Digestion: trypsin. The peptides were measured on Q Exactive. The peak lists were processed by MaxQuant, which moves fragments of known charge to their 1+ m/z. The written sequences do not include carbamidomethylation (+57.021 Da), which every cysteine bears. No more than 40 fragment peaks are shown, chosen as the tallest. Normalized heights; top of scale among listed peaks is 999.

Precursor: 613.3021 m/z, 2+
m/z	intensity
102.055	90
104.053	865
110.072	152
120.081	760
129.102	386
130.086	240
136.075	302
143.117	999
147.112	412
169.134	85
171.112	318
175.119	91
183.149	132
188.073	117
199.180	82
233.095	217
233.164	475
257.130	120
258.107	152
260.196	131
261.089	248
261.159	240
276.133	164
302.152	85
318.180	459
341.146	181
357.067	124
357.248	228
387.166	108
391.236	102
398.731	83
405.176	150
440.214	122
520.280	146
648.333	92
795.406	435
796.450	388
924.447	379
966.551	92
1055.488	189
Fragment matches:
147.112 → y1
260.196 → y2
391.236 → y3
520.280 → y4
648.333 → y5
795.406 → y6
924.447 → y7
1055.488 → y8
171.112 → b2
302.152 → b3
129.102 → y1-H2O
130.086 → y1-NH3
143.117 → a2
233.095 → internal-ME-CO
258.107 → internal-QE
261.089 → internal-ME
276.133 → internal-FQ
387.166 → internal-EFQ-H2O
405.176 → internal-EFQ
102.055 → immonium E
104.053 → immonium M
120.081 → immonium F
ID: GLMEFQEMLK
Estimated confidence: 0.99
Monoisotopic mass: 1224.5883 Da; Mass error: +1.1 ppm; Matched intensity: 66%; Cleavages seen: 8 of 9; Neutral mass: 1224.590 Da; Residues the ladder does not order: G1-L2